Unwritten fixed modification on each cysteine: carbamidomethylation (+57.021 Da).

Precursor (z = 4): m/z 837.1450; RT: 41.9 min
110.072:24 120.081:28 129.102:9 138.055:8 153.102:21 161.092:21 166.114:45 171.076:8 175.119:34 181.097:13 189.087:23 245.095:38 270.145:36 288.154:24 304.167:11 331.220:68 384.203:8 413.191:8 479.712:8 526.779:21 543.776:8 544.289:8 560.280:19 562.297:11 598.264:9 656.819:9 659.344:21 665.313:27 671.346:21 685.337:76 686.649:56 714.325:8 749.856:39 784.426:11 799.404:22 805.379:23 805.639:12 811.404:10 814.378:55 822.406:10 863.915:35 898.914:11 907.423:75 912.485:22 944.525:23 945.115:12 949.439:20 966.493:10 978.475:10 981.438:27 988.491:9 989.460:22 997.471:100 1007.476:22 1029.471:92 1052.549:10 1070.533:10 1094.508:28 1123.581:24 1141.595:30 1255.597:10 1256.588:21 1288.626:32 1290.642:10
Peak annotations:
175.119  y1
331.220  y2
166.114  y2 2+
543.776  y9 2+
656.819  y11 2+
685.337  y12 2+
749.856  y13 2+
814.378  y14 2+
863.915  y15 2+
907.423  y16 2+
1029.471  y18 2+
686.649  y18 3+
189.087  b2
288.154  b3
671.346  b6
799.404  b7
912.485  b8
1141.595  b11
1288.626  b12
805.379  y14-H2O 2+
898.914  y16-NH3 2+
997.471  y18-CH4SO 2+
171.076  b2-H2O
270.145  b3-H2O
1052.549  b10-H2O
526.779  b10-H2O 2+
1123.581  b11-H2O
562.297  b11-H2O 2+
161.092  a2
245.095  int(M[Oxidation]P)
384.203  int(VFH)
413.191  int(FHQ)
110.072  imm. H
120.081  imm. F
Ranking:
1. TSVVFHQLGTAM[Oxidation]PM[Oxidation]SVEEGPECQGPVVDRR 99%
Modifications: oxidation on M12 and oxidation on M14
Molecular formula: C140H225N41O48S3
Calculated mass: 3344.5588 Da
Precursor mass error: -2.4 ppm
Cleavages seen: 16 of 29
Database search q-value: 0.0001
Protein: DNA-directed RNA polymerase I subunit RPA12 (POLR1H, Q9P1U0)
Position in protein: 57-86
Neutral mass: 3344.551 Da
Order not shown by the fragments: T1-S2, V4-H6, G9-A11, P13-M14, P20-E21, C22-D28

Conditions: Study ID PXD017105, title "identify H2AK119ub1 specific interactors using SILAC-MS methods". Source species: Homo sapiens. Experimental condition: strain: HEK293T; material: nuclear extract pull-down; extract: mononucleosome pull-down, in-gel digest; bait: H2AK119ub1 mononucleosome and unmodified H2A mononucleosome mixed. Protease for the digest: trypsin. Instrument and fragmentation method: Q Exactive, HCD.